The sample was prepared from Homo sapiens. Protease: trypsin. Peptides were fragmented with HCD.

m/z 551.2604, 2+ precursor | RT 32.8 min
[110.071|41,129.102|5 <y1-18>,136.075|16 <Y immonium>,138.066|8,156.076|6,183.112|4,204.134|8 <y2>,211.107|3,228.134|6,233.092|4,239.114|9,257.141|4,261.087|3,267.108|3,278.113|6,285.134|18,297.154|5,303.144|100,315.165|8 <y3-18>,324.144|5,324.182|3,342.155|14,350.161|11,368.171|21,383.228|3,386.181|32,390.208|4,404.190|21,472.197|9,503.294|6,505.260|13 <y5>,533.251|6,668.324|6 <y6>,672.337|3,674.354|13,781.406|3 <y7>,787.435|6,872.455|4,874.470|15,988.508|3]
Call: (carb)-YNLYTAEGK 90%
Mods: carbamylation on the N-terminus
Calculated mass: 1100.5138 Da
Explained intensity: 13%
Source protein: Activating signal cointegrator 1 complex subunit 1 (ASCC1, Q8N9N2)
Residues: 323-331